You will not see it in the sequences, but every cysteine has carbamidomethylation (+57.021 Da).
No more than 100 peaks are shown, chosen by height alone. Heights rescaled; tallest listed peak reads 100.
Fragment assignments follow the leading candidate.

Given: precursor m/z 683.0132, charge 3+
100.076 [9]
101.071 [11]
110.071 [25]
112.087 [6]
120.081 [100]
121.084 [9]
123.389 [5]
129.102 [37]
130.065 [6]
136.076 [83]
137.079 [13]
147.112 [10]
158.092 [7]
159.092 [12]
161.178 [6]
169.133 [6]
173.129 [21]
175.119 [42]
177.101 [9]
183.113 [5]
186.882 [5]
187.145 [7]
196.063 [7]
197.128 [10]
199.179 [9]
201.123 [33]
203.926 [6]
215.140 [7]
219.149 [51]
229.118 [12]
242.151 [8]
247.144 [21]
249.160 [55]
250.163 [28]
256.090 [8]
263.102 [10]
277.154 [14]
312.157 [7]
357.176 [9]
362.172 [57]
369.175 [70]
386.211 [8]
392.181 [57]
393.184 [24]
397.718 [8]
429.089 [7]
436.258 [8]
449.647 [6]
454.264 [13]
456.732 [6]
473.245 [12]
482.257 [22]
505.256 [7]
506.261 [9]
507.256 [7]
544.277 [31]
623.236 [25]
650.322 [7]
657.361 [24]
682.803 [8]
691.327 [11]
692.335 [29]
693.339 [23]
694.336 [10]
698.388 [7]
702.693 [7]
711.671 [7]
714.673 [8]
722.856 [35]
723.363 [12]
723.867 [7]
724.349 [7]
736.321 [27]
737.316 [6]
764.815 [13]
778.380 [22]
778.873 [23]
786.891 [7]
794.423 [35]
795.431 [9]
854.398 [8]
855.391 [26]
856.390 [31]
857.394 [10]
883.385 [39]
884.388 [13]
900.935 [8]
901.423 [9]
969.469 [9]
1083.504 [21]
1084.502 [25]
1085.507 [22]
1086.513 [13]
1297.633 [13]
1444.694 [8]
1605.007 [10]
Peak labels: 175.119 y1 +R, 386.211 y3 +PN, 473.245 y4 +S, 544.277 y5 +A, 657.361 y6 +L, 794.423 y7 +H, 397.718 y7++, 454.264 y8++ +I, 1297.633 y12, 1444.694 y13 +F, 722.856 y13++, 786.891 y14++ +Q, 900.935 y16++ +DL, 247.144 b2 +VF, 362.172 b3 +D, 158.092 y1-NH3, 778.380 y14-NH3++, 778.873 b14-H2O++, 219.149 a2, 357.176 int. DLQ, 101.071 imm(Q), 110.071 imm(H), 112.087 imm(R-NH3), 120.081 imm(F), 121.084 imm(F) 13C, 723.363 y13++ 13C, 723.867 y13++ 13C2, 795.431 y7 13C
Proposed peptide: VFDLQFSTDSIHLASPNR (confidence 0.99)
Modifications: none; Monoisotopic mass: 2046.0171 Da; Matched intensity: 36%; Order not fixed by the main ion series: V1-F2, S7-S10, P16-N17

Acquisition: Organism(s): Mus musculus. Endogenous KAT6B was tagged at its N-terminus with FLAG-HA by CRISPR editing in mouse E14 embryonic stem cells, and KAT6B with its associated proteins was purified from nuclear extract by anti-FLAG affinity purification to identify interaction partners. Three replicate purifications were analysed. Experimental condition: strain: E14 embryonic stem cells; material: nuclear extract; genotype: endogenous N-terminal FLAG-HA-tagged Kat6b; treatment: FLAG affinity purification, bait KAT6B; extract: anti-FLAG pull-down eluate, in-gel trypsin digest. Digested with trypsin. Fragment spectra were generated by HCD and measured on Orbitrap Fusion Lumos.